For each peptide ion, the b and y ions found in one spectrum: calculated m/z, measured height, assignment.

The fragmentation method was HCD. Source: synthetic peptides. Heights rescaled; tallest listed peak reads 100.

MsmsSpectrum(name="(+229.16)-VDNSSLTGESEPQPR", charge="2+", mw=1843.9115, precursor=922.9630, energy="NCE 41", msms={175.119: (12, "y(1)"), 272.172: (28, "y(2)"), 329.239: (21, "b(1)"), 400.230: (2, "y(3)"), 444.266: (51, "b(2)"), 497.283: (100, "y(4)"), 558.308: (15, "b(3)"), 626.326: (4, "y(5)"), 645.341: (15, "b(4)"), 713.358: (19, "y(6)"), 732.373: (25, "b(5)"), 842.400: (2, "y(7)"), 845.457: (15, "b(6)"), 899.422: (8, "y(8)"), 946.504: (8, "b(7)"), 1000.469: (7, "y(9)"), 1003.526: (5, "b(8)"), 1113.553: (4, "y(10)"), 1132.568: (9, "b(9)"), 1200.585: (5, "y(11)"), 1219.600: (4, "b(10)"), 1287.618: (5, "y(12)"), 1348.643: (5, "b(11)"), 1401.661: (14, "y(13)"), 1516.687: (6, "y(14)"), 1670.807: (2, "b(14)")})

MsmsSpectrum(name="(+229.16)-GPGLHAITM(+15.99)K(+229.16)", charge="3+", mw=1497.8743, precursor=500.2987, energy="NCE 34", msms={287.192: (1, "b(1)"), 312.683: (5, "y(3)²⁺"), 346.208: (100, "b(5)²⁺"), 376.276: (11, "y(1)"), 381.727: (76, "b(6)²⁺"), 438.269: (11, "b(7)²⁺"), 441.266: (7, "b(3)"), 473.273: (4, "y(6)²⁺"), 488.793: (3, "b(8)²⁺"), 523.311: (7, "y(2)"), 554.350: (40, "b(4)"), 624.359: (17, "y(3)"), 691.409: (4, "b(5)"), 737.443: (6, "y(4)"), 762.446: (2, "b(6)"), 808.480: (4, "y(5)")})

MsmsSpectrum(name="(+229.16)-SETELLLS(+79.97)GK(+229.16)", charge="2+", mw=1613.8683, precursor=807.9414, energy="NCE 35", msms={317.202: (30, "b(1)"), 376.276: (100, "y(1)"), 433.297: (44, "y(2)"), 446.245: (33, "b(2)"), 547.292: (12, "b(3)"), 676.335: (71, "b(4)"), 789.419: (86, "b(5)"), 902.503: (65, "b(6)"), 1015.587: (15, "b(7)")})

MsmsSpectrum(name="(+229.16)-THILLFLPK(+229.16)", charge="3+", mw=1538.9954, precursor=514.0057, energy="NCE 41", msms={234.642: (9, "b(2)²⁺"), 237.168: (13, "y(2)²⁺"), 291.184: (40, "b(3)²⁺"), 331.218: (7, "b(1)"), 347.726: (36, "b(4)²⁺"), 376.276: (29, "y(1)"), 404.268: (7, "b(5)²⁺"), 468.277: (89, "b(2)"), 473.328: (100, "y(2)"), 581.361: (42, "b(3)"), 586.413: (7, "y(3)"), 694.445: (24, "b(4)"), 733.481: (4, "y(4)"), 807.529: (9, "b(5)"), 846.565: (2, "y(5)"), 954.597: (2, "b(6)")})